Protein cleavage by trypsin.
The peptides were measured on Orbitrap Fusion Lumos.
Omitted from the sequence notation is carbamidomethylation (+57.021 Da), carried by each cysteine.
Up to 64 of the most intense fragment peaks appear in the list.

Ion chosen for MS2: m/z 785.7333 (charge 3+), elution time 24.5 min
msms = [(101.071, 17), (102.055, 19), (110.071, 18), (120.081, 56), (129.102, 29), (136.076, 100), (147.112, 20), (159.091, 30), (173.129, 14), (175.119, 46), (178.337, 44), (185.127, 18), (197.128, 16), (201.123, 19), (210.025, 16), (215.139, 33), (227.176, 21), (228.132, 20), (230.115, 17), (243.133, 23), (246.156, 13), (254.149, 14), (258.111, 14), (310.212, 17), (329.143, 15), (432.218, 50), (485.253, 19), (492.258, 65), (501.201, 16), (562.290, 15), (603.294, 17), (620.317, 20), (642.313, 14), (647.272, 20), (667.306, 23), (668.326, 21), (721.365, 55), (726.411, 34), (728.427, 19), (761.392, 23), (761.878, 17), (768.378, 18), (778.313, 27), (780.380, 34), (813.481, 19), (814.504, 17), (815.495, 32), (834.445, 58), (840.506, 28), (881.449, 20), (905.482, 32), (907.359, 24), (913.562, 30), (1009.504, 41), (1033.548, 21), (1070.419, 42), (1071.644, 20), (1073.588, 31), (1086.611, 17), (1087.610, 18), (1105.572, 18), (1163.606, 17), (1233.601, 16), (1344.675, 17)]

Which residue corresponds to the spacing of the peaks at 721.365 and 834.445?
The gap amounts to 113.080; the matching residue is leucine or isoleucine (L/I) at residue mass 113.084.

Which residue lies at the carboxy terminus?
Arginine [R].

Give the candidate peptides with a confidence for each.
HSELAELTQLAEQALTQPYGR
Confidence in the match: 99%

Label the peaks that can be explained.
175.12 y1
492.26 y4
620.32 y5
721.37 y6
834.45 y7
905.48 y8
1033.55 y9
1233.60 y11
667.31 b6
780.38 b7
881.45 b8
1009.50 b9
761.39 b14(2+)
603.29 y5-NH3
432.22 b8-H2O(2+)
1105.57 b10-NH3
101.07 imm. Q
102.06 imm. E
110.07 imm. H
136.08 imm. Y

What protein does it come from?
phosphoenolpyruvate--protein phosphotransferase (VC_0672, Q9KU52), residues 704 to 724.

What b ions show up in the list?
b6, b7, b8, b9 and b14.

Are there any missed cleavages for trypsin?
The peptide contains none.

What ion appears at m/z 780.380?
Ion b7 is the peak at m/z 780.380: the first 7 residues (HSELAEL), charge 1+.